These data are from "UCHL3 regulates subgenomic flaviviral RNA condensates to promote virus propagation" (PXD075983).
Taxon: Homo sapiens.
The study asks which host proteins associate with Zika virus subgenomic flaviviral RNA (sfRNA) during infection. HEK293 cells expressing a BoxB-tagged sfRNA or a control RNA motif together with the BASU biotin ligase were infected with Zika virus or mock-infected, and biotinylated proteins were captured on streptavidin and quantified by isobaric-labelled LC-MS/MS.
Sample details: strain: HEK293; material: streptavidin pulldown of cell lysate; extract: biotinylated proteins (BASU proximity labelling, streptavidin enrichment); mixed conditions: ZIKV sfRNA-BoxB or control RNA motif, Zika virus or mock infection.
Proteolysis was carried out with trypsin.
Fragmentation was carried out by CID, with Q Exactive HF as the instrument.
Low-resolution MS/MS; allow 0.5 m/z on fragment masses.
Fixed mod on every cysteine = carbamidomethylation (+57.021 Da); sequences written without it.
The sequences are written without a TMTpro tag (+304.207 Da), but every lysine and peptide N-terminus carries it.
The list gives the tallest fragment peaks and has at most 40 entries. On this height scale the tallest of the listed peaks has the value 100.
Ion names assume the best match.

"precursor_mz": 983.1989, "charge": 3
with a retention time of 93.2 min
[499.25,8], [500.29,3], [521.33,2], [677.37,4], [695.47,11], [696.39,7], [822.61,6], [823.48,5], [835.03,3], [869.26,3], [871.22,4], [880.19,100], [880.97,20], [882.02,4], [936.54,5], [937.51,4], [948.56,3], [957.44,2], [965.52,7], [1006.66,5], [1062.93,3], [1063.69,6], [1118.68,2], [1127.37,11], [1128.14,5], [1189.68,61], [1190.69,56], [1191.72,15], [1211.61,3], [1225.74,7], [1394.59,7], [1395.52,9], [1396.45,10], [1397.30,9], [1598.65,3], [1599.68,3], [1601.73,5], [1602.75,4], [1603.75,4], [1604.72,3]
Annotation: 499.25 y5+ | 695.47 y7+ | 936.54 y9+ | 1189.68 y12+ | 869.26 y14++ | 521.33 b2+ | 1211.61 b9+ | 822.61 b10++ | 880.19 b11++ | 957.44 b13++ | 1006.66 b14++ | 1127.37 b16++ or y19-H2O++ | 500.29 y5+ isotope | 937.51 y9+ isotope | 1190.69 y12+ isotope
Best hit: SEGVGTCSEKDPGVLQPVPLGGR - very high, 99%
PTMs: only the fixed ones
Elemental formula: C114[13C]14H213N31[15N]4O41S
Mass error: +0.6 ppm
Share of listed intensity explained: 65%
Backbone bonds with an ion: 8 of 22
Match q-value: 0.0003
Source protein: Zinc finger protein 609 (ZNF609, O15014)
Position in protein: 172-194
Organism: Homo sapiens
Order not shown by the fragments: S1-E2, G3-E9, P12-G13, L15-Q16, P17-V18, P19-R23